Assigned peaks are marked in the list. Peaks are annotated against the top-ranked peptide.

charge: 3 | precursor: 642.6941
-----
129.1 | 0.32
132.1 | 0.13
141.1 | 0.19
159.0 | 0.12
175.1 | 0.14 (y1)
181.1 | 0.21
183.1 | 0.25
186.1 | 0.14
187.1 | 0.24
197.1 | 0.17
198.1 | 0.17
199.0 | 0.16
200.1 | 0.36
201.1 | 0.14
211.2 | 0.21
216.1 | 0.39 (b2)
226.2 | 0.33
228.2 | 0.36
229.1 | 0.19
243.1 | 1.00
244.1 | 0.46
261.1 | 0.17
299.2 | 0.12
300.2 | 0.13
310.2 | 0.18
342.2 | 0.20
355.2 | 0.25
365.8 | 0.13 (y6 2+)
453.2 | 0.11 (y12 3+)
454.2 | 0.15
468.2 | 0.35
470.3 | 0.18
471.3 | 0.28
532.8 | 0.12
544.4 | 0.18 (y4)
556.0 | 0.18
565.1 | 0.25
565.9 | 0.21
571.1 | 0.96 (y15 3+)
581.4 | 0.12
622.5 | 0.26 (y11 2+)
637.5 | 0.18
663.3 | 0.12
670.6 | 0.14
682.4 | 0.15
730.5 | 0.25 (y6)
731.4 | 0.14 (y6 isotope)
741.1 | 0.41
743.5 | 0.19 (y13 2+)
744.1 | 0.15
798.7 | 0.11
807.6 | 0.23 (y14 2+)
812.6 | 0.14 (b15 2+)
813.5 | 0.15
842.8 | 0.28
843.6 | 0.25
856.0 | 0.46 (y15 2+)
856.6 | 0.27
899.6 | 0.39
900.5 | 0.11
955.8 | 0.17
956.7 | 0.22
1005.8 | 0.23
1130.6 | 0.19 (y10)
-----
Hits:
* SQPQEIIGTELSVQIKR (99%)
Formula: C83H144N24O28 | Theoretical neutral mass: 1925.0582 Da | Precursor mass error: +1.2 ppm | Bond coverage: 10 of 16 | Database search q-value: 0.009 | From protein: DUF4136 domain-containing protein (N4G62_14685, A0ABU5LU86) | Residues: 137-153 | Stretches of unproven order: S1-Q2, G8-L11, S12-V13, Q14-I15

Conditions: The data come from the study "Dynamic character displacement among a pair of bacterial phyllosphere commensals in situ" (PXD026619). Species listed for the study: Rhizobium sp. Leaf68 and Sphingomonas sp. Leaf257. Cleavage enzyme: trypsin. The instrument was Orbitrap Fusion, and the fragmentation method was HCD. Expect fragment mass errors of up to 0.5 m/z.